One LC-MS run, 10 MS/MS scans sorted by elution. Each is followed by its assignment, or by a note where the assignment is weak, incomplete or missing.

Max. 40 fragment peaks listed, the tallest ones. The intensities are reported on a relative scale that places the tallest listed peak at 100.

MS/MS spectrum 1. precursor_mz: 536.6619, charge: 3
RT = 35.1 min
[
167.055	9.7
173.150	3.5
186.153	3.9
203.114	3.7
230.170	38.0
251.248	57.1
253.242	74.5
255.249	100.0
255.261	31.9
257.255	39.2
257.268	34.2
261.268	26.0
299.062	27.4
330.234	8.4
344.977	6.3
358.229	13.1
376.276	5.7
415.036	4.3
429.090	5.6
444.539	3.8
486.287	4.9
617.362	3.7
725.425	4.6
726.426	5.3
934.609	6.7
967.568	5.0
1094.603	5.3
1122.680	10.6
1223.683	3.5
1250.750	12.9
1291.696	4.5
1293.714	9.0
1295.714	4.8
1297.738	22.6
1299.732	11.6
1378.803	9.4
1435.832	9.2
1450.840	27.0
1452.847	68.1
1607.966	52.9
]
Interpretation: (tmt)-QQSTGGSK(tmt)K(tmt) (fairly high)
Modifications: a TMT 6/10/11-plex tag on the N-terminus, a TMT 6/10/11-plex tag on K8 and a TMT 6/10/11-plex tag on K9; Chemical formula: C60[13C]12H125N16[15N]3O21
Peaks accounted for: {"prec": 1607.966, "tag ion": 230.170, "b1": 358.229, "y8": 1250.750, "y7": 1122.680, "a1": 330.234, "y5": 934.609, "y1": 376.276, "b2": 486.287, "y8-NH3++": 617.362}

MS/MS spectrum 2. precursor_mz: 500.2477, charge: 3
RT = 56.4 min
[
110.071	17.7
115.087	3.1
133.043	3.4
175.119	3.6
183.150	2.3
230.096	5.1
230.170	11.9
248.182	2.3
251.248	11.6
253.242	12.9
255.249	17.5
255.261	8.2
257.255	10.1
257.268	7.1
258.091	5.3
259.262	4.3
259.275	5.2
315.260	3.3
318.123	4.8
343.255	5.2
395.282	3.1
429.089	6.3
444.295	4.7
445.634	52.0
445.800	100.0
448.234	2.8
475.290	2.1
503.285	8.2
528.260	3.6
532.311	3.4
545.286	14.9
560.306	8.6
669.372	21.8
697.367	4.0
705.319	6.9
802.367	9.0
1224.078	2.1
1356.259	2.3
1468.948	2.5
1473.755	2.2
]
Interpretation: (tmt)-IC(cam)GHPC(cam)PIC(cam)R (high)
Modifications: a TMT 6/10/11-plex tag on the N-terminus, carbamidomethylation on C2, carbamidomethylation on C6 and carbamidomethylation on C9; Chemical formula: C59[13C]4H104N19[15N]O16S3
Peaks accounted for: {"a4": 669.372, "immonium H": 110.071, "y4": 545.286, "tag ion": 230.170, "y6": 802.367, "b3": 560.306, "b2": 503.285, "y5": 705.319, "b1": 343.255, "y2-NH3": 318.123, "b4": 697.367, "y4-NH3": 528.260, "y1": 175.119, "immonium C(cam)": 133.043, "a3": 532.311, "a1": 315.260, "y3": 448.234, "a2": 475.290}

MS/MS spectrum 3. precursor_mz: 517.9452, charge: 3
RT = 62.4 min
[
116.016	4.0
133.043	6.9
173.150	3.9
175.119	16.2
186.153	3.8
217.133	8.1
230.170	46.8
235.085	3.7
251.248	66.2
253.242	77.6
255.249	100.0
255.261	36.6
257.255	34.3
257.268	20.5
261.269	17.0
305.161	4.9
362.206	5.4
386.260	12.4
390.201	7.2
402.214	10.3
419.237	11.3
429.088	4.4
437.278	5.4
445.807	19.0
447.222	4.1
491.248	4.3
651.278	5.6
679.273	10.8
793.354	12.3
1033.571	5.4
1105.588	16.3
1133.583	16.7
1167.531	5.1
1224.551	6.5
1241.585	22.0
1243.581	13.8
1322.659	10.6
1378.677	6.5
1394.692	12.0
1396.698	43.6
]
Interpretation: (tmt)-C(cam)EC(cam)PK(tmt)PFR (fairly high)
Modifications: a TMT 6/10/11-plex tag on the N-terminus, carbamidomethylation on C1, carbamidomethylation on C3 and a TMT 6/10/11-plex tag on K5; Chemical formula: C62[13C]8H112N16[15N]2O17S2
Peaks accounted for: {"tag ion": 230.170, "b5": 1133.583, "a5": 1105.588, "y1": 175.119, "y3": 419.237, "b3": 679.273, "y3-NH3": 402.214, "b1": 390.201, "immonium C(cam)": 133.043, "a3": 651.278, "y6": 1033.571, "y5++": 437.278, "a1": 362.206, "y2-NH3": 305.161, "a2": 491.248}

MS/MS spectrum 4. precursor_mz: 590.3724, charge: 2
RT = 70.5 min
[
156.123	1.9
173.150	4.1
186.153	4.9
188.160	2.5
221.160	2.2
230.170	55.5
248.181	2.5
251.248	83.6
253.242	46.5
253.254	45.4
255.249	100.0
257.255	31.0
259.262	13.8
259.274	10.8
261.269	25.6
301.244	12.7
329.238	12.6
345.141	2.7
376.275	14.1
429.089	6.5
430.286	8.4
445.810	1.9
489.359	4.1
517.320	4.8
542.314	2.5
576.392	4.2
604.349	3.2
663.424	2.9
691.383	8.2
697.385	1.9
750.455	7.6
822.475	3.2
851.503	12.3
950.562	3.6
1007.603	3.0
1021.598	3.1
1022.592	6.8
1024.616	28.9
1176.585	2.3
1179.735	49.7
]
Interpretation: (tmt)-VTSSSLK(tmt) (low); (tmt)-VTSSSIK(tmt) (low)
The I/L forms fit the peaks equally well.
Peaks accounted for (first sequence): {"tag ion": 230.170, "prec": 1179.735, "y1": 376.275, "a1": 301.244, "b1": 329.238, "y6": 851.503, "b2": 430.286, "b5": 691.383, "y5": 750.455, "b3": 517.320, "y3": 576.392, "y2": 489.359, "b4": 604.349, "y4": 663.424}

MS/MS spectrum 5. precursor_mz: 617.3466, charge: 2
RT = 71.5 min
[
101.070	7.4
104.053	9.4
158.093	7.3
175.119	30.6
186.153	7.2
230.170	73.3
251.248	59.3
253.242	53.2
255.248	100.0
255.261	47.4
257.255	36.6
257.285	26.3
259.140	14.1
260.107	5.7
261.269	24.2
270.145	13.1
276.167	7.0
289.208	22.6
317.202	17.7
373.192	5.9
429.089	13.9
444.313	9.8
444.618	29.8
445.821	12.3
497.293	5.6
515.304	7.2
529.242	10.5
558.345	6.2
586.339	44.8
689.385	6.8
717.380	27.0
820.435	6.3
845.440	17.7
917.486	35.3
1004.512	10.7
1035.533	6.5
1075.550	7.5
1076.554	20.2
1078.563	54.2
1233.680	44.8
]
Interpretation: (tmt)-SPTAMQITR (high)
Modifications: a TMT 6/10/11-plex tag on the N-terminus; Chemical formula: C49[13C]4H93N14[15N]O16S
Peaks accounted for: {"tag ion": 230.170, "b4": 586.339, "prec": 1233.680, "y8": 917.486, "y1": 175.119, "b5": 717.380, "a1": 289.208, "b6": 845.440, "b1": 317.202, "y2-NH3": 259.140, "PTA internal": 270.145, "PTAMQ internal": 529.242, "immonium M": 104.053, "immonium Q": 101.070, "y1-NH3": 158.093, "b3": 515.304, "y2": 276.167, "a5": 689.385, "y7": 820.435, "a4": 558.345, "MQI internal": 373.192, "b3-H2O": 497.293}

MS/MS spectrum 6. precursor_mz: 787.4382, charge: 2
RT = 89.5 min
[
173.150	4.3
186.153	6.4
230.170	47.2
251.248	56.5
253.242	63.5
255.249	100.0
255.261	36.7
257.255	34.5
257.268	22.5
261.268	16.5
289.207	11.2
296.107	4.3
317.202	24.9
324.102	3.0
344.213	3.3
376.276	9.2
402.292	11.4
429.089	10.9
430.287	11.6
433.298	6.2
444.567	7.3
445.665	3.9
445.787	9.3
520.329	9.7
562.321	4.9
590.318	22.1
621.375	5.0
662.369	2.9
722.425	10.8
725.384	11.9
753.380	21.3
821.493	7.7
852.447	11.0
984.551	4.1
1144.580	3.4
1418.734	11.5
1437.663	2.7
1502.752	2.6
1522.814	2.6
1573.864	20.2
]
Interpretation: (tmt)-SIC(cam)YVTTSGK(tmt) (high)
Modifications: a TMT 6/10/11-plex tag on the N-terminus, carbamidomethylation on C3 and a TMT 6/10/11-plex tag on K10; Chemical formula: C63[13C]8H118N14[15N]2O21S
Peaks accounted for: {"tag ion": 230.170, "b1": 317.202, "b3": 590.318, "b4": 753.380, "prec": 1573.864, "a4": 725.384, "b2": 430.287, "a2": 402.292, "a1": 289.207, "b5": 852.447, "y5": 722.425, "y3": 520.329, "y1": 376.276, "y6": 821.493, "y2": 433.298, "y4": 621.375, "a3": 562.321, "y7": 984.551, "y8": 1144.580}

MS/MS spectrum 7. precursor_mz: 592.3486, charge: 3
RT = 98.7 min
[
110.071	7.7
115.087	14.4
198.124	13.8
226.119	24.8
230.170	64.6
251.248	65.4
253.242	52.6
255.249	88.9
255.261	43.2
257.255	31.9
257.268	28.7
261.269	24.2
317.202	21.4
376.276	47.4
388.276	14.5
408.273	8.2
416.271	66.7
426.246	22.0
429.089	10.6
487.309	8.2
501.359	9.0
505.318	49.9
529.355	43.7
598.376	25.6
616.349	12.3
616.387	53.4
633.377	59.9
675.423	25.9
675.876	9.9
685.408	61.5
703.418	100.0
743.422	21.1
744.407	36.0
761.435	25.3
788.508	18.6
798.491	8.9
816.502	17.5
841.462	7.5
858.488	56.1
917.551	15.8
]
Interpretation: (tmt)-SVISSITPQQEK(tmt) (high)
Modifications: a TMT 6/10/11-plex tag on the N-terminus and a TMT 6/10/11-plex tag on K12; Chemical formula: C72[13C]8H137N17[15N]2O25
Peaks accounted for: {"b5": 703.418, "b2": 416.271, "tag ion": 230.170, "b5-H2O": 685.408, "y3": 633.377, "y5": 858.488, "b4": 616.387, "y2": 505.318, "y1": 376.276, "b3": 529.355, "y4-NH3": 744.407, "a5": 675.423, "b4-H2O": 598.376, "y4": 761.435, "PQ internal": 226.119, "b1": 317.202, "y4-H2O": 743.422, "a6": 788.508, "b6": 816.502, "b7": 917.551, "a2": 388.276, "PQ-CO internal": 198.124, "y3-NH3": 616.349, "a3": 501.359, "b6-H2O": 798.491, "y2-H2O": 487.309, "y5-NH3": 841.462}

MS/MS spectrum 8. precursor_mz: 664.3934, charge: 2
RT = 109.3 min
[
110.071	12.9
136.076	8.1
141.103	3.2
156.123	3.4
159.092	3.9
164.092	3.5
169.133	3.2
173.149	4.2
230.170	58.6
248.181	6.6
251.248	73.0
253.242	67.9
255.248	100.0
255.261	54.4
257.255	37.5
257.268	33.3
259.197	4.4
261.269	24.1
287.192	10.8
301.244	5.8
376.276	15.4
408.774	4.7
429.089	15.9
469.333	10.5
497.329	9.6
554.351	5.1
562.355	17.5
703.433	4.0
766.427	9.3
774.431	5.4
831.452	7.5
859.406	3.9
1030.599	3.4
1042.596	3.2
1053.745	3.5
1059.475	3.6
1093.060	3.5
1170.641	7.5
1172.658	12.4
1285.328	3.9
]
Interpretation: (tmt)-GPLGPDWK(tmt) (fairly high)
Modifications: a TMT 6/10/11-plex tag on the N-terminus and a TMT 6/10/11-plex tag on K8; Chemical formula: C57[13C]8H100N12[15N]2O15
Peaks accounted for: {"tag ion": 230.170, "y2": 562.355, "y1": 376.276, "b1": 287.192, "a3": 469.333, "b3": 497.329, "b6": 766.427, "y5": 831.452, "y4": 774.431, "b4": 554.351, "a1": 259.197, "immonium W": 159.092}

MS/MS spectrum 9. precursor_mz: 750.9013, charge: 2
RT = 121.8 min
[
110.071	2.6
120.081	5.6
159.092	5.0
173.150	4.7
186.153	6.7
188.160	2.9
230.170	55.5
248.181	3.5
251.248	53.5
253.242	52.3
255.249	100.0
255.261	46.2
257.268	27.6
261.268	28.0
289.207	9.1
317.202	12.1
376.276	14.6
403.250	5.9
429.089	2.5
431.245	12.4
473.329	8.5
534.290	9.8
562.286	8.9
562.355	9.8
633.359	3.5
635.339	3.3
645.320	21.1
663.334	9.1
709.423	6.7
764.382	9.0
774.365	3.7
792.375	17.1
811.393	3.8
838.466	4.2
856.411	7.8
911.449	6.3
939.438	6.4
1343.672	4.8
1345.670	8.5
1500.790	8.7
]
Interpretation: (tmt)-SNMTEFWK(tmt) (high)
Modifications: a TMT 6/10/11-plex tag on the N-terminus and a TMT 6/10/11-plex tag on K8; Chemical formula: C63[13C]8H107N13[15N]2O18S
Peaks accounted for: {"tag ion": 230.170, "b4-H2O": 645.320, "b5": 792.375, "y1": 376.276, "b2": 431.245, "b1": 317.202, "y2": 562.355, "a3": 534.290, "b4": 663.334, "a1": 289.207, "a5": 764.382, "b3": 562.286, "prec": 1500.790, "y3": 709.423, "b6": 939.438, "a6": 911.449, "a2": 403.250, "immonium F": 120.081, "immonium W": 159.092, "y4": 838.466, "b5-H2O": 774.365, "a4": 635.339}

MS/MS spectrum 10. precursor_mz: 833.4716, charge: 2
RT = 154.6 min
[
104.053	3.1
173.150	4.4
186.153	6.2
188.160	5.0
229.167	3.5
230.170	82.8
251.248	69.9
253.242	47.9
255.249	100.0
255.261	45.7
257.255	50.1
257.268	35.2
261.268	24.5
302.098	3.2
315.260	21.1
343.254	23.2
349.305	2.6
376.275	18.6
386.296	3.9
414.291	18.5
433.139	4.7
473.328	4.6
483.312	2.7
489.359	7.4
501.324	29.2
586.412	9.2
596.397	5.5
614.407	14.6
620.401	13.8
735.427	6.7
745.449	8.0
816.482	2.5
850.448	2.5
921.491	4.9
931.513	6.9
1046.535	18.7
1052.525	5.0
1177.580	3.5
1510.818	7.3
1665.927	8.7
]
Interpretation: (tmt)-LASLMADDMLK(tmt) (high)
Modifications: a TMT 6/10/11-plex tag on the N-terminus and a TMT 6/10/11-plex tag on K11; Chemical formula: C67[13C]8H130N14[15N]2O21S2
Peaks accounted for: {"tag ion": 230.170, "b3": 501.324, "b1": 343.254, "a1": 315.260, "b8": 1046.535, "y1": 376.275, "b2": 414.291, "b4": 614.407, "y3": 620.401, "a4": 586.412, "prec": 1665.927, "b5": 745.449, "y2": 489.359, "b7": 931.513, "y4": 735.427, "b4-H2O": 596.397, "y7": 1052.525, "y6": 921.491, "MADD internal": 433.139, "a3": 473.328, "a2": 386.296, "b9": 1177.580, "ADD internal": 302.098, "immonium M": 104.053, "b3-H2O": 483.312, "b6": 816.482, "y5": 850.448}

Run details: The sample originates from Cyprinodon variegatus. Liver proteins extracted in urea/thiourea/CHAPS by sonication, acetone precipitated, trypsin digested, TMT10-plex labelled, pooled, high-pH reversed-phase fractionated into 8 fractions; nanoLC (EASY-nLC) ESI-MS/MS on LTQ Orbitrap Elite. For digestion, trypsin was used. Spectra from LTQ Orbitrap Elite.